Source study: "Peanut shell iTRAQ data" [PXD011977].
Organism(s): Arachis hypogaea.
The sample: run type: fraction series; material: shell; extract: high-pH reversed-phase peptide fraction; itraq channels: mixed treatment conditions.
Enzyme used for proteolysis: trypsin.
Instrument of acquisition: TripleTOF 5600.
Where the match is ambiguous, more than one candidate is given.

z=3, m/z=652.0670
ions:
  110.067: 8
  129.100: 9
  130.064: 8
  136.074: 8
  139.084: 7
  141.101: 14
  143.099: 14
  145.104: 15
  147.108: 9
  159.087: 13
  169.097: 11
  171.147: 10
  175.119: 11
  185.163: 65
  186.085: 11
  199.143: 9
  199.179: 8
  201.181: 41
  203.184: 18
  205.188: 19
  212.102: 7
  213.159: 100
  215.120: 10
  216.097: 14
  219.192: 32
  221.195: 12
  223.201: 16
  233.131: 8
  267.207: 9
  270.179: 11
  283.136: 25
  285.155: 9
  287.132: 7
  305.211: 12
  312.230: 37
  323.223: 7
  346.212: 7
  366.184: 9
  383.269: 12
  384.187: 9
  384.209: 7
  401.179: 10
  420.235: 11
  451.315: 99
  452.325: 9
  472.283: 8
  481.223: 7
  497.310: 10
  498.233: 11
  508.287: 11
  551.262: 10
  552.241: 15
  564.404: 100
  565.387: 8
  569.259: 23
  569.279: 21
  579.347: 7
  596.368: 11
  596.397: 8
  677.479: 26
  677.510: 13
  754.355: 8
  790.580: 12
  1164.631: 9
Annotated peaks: {"141.101": "internal PA-CO", "169.097": "internal PA", "171.147": "internal VV-CO", "185.163": "a2", "186.085": "internal AN", "199.143": "internal VV", "212.102": "internal NP", "213.159": "b2", "216.097": "internal NT", "270.179": "internal VVA", "285.155": "internal VAN", "287.132": "internal ANT", "305.211": "tag ion", "312.230": "b3", "384.187": "internal PANT", "401.179": "internal ANTN", "451.315": "y1", "564.404": "y2", "579.347": "b6-NH3", "596.368": "b6", "677.479": "y3", "790.580": "y4", "1164.631": "b12"}
Assignment: VLVVANPANTNALILK[iTRAQ8plex], probability 0.90
Theoretical neutral mass: 1953.1930 Da; Bond coverage: 7 of 15; Precursor neutral mass: 1953.179 Da; Stretches of unproven order: V1-L2, V4-N6, P7-A12